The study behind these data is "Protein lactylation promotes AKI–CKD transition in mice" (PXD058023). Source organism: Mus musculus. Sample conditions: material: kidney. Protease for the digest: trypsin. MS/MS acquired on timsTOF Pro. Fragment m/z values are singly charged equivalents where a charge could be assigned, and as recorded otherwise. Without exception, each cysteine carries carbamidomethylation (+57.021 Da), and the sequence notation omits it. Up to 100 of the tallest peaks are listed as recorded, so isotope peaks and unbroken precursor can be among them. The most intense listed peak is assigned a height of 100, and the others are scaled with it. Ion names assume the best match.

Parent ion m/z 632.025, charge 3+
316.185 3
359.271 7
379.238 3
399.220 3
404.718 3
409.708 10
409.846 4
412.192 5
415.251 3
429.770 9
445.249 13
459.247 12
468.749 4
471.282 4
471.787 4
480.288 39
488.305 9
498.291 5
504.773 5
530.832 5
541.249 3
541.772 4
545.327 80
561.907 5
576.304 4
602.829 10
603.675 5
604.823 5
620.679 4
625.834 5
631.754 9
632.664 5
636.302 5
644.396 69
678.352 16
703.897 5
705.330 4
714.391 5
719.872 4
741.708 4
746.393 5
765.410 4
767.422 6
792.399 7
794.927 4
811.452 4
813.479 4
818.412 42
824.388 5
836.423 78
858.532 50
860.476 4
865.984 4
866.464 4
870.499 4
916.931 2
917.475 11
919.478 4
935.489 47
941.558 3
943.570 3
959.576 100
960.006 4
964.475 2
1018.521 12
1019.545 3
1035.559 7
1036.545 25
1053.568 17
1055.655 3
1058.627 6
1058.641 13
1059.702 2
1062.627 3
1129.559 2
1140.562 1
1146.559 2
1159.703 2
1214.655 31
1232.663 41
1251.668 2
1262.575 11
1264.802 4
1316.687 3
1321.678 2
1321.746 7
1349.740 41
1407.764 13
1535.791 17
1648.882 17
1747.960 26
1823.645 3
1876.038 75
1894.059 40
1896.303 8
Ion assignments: int(TK(hib)) 316.185, y3 359.271, int(VGEL) 399.220, b9-H2O++ 409.708, int(VTK(hib)) 415.251, y7++ 429.770, b10-H2O++ 459.247, y4-NH3 471.282, y8-NH3++ 471.787, y8++ 480.288, y4 488.305, y5 545.327, b12++ 625.834, y6 644.396, b7 678.352, b14++ 703.897, b9-H2O 818.412, b9 836.423, y7 858.532, b17-NH3++ 865.984, b10-H2O 917.475, b10 935.489, y8-H2O 941.558, y8 959.576, b11-H2O 1018.521, b11 1036.545, y9 1058.641, y10 1159.703, b12-H2O 1232.663, a13 1321.746, b13 1349.740, b15 1535.791, b16 1648.882, b17 1747.960, precursor 1894.059
Putative peptide: VLGHEAAGTVTK(hib)VGELVK (very likely, 90%)
PTMs: hydroxyisobutyrylation on K12; Elemental formula: C84H144N22O27; Calculated mass: 1893.0571 Da; Explained intensity: 69%; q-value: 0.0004; Protein: Sorbitol dehydrogenase (Sord, Q64442); Species: Mus musculus; Precursor neutral mass: 1893.053 Da; Peptide ends: one end was not made by the enzyme; Order not shown by the fragments: V1-A7